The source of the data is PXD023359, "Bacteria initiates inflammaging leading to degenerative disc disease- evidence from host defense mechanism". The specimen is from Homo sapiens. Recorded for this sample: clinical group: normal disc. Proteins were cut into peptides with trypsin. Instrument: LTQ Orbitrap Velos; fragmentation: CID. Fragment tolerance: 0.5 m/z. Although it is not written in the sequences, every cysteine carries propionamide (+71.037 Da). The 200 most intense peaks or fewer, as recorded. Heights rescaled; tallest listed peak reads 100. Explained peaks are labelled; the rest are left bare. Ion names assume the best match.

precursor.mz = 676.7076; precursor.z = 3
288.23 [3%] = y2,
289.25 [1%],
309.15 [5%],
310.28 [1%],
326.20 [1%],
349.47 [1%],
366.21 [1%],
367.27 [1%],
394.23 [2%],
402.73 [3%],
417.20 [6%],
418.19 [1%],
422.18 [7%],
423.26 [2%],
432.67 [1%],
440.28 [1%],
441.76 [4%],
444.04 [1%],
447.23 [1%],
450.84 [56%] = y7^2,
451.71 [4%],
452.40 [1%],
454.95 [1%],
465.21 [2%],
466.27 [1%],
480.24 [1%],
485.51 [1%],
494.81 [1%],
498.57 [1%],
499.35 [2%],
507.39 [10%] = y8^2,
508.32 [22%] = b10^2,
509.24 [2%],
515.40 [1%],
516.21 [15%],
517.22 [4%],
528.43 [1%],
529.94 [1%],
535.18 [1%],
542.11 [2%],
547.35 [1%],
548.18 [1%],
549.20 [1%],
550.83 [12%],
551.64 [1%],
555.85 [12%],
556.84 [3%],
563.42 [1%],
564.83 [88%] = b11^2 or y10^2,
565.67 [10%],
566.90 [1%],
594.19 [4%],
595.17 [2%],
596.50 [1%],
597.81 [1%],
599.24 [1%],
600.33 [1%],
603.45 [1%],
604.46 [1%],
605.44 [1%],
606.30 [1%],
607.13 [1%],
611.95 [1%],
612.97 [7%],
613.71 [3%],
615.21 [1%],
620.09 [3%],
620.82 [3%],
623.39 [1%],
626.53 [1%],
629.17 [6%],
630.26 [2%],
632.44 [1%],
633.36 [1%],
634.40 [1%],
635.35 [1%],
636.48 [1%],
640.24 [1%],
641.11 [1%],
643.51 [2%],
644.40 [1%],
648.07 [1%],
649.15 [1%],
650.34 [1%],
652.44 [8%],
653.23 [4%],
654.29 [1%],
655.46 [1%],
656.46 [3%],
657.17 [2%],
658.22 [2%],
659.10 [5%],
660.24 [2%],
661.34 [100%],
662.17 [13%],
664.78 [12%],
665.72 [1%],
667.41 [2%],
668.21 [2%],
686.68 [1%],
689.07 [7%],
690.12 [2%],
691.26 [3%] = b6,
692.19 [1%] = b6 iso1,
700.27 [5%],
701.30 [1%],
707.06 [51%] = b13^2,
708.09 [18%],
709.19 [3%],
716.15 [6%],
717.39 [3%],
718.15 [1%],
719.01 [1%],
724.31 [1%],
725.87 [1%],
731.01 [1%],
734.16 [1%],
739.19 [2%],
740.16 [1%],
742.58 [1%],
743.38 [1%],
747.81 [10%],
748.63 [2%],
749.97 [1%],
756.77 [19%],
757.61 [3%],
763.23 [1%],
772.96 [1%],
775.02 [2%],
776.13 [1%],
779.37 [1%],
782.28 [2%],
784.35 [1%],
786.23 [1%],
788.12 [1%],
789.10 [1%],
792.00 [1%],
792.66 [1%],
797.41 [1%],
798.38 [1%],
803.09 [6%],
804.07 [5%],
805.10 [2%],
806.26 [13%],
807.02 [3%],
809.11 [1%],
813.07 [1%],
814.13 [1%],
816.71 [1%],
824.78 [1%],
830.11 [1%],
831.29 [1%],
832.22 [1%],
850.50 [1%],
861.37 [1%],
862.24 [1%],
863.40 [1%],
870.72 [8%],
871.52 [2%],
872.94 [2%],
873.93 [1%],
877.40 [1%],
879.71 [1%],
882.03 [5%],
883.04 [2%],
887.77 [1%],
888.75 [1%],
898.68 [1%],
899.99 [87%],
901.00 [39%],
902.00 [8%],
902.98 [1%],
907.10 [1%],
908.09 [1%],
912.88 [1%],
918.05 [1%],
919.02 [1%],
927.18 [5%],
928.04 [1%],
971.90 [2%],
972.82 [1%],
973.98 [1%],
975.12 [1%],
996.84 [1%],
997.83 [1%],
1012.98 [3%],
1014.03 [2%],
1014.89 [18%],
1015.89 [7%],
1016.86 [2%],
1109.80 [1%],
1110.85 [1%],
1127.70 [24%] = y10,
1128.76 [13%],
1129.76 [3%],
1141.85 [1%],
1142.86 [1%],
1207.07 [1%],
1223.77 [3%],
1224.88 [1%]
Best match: APEYTEPLGGLQRSLKIR
How sure: 70%
Precursor neutral mass: 2027.101 Da